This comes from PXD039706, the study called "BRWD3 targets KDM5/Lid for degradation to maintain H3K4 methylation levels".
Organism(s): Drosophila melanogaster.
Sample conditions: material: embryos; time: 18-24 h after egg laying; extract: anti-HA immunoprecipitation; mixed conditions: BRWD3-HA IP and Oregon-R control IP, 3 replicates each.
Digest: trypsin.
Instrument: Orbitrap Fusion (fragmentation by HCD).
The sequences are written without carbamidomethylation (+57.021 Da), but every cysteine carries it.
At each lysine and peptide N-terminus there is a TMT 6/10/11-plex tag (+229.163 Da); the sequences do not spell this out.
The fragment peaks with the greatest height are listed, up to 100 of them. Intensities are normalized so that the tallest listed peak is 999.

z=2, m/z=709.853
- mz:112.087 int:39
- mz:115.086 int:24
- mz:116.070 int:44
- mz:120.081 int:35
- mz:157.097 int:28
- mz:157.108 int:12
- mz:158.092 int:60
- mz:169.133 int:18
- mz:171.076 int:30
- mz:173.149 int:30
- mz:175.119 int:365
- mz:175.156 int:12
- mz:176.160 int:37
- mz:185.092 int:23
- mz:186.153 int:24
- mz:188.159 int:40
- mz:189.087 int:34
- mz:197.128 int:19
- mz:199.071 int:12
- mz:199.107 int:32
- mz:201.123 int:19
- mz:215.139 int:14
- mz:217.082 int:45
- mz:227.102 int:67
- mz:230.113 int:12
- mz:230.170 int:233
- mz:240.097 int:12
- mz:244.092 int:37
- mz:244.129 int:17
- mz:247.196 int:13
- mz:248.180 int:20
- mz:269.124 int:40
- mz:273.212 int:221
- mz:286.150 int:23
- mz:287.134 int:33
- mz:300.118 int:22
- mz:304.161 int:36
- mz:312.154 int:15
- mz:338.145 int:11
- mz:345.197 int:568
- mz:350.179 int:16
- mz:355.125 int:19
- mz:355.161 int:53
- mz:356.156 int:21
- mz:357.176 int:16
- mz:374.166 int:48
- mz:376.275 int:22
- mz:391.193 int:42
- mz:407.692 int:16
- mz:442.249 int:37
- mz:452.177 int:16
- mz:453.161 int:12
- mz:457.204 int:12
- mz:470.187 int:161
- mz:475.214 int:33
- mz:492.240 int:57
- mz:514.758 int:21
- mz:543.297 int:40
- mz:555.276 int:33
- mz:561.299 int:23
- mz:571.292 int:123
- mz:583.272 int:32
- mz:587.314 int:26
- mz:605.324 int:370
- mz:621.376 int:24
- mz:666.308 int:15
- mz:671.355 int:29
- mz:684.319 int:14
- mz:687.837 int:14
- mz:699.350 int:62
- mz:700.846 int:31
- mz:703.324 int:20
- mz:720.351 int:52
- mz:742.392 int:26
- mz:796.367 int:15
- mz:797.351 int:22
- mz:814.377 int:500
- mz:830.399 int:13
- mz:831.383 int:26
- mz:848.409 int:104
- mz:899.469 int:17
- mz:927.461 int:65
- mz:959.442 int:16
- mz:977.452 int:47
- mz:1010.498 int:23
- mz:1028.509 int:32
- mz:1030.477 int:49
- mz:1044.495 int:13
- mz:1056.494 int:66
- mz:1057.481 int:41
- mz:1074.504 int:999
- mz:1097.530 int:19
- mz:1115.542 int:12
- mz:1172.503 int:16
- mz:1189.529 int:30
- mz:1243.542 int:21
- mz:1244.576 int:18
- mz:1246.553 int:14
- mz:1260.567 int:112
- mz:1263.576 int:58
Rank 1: DPEQDITSER 99%
Calculated monoisotopic mass: 1417.6888 Da; Explained intensity: 79%; Cleavages seen: 9 of 9; Protein's organism: Drosophila melanogaster; Precursor neutral mass: 1417.691 Da; Order taken from the database: none
Annotation:
  112.087 immonium R-NH3
  157.108 y1-H2O
  158.092 y1-NH3
  171.076 int. TS-H2O
  175.119 y1
  189.087 int. TS
  197.128 int. IT-H2O
  199.071 int. SE-H2O
  199.107 int. PE-CO
  215.139 int. IT
  217.082 int. SE
  227.102 int. PE
  230.170 cleaved tag
  244.092 int. QD
  286.150 y2-H2O
  287.134 y2-NH3
  304.161 y2
  345.197 b1
  355.161 int. PEQ
  357.176 int. QDI
  374.166 y3-NH3
  391.193 y3
  442.249 b2
  470.187 int. PEQD
  475.214 y4-NH3
  492.240 y4
  543.297 a3
  571.292 b3
  583.272 int. PEQDI
  587.314 y5-H2O
  605.324 y5
  671.355 a4
  684.319 int. PEQDIT
  699.350 b4
  700.846 precursor-H2O++
  703.324 y6-NH3
  720.351 y6
  796.367 b5-H2O
  797.351 b5-NH3
  814.377 b5
  830.399 y7-H2O
  831.383 y7-NH3
  848.409 y7
  899.469 a6
  927.461 b6
  959.442 y8-H2O
  977.452 y8
  1010.498 b7-H2O
  1028.509 b7
  1056.494 y9-H2O
  1057.481 y9-NH3
  1074.504 y9
  1097.530 b8-H2O
  1115.542 b8
  1244.576 b9